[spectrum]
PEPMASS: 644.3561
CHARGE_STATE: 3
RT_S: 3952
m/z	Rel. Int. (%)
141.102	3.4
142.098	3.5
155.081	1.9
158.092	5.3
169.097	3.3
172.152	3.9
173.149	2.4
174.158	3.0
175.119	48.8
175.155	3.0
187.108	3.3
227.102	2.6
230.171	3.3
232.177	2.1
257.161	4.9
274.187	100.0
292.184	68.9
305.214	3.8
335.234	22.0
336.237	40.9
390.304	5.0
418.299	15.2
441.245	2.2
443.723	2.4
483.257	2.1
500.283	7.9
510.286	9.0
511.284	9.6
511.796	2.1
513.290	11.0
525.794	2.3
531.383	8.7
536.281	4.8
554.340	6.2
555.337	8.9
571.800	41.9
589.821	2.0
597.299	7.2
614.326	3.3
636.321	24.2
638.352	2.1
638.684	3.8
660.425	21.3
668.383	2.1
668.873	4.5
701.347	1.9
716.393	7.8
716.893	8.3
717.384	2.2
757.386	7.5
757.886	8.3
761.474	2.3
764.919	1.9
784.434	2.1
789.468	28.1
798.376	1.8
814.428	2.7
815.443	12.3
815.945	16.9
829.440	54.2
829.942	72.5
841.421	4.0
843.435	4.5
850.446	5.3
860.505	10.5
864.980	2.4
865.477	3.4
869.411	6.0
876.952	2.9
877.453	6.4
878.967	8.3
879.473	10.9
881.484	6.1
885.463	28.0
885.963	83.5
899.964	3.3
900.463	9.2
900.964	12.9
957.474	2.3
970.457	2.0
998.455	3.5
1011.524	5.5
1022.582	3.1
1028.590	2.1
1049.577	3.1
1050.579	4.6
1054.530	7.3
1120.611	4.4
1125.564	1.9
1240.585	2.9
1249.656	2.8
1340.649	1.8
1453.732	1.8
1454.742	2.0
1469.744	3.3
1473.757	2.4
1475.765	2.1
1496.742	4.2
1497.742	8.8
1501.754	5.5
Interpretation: none found
Precursor neutral mass: 1930.046 Da

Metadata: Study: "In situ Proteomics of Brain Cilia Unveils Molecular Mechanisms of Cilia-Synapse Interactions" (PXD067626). This sample is of Mus musculus origin. Cleavage enzyme: trypsin. Fragmentation: HCD.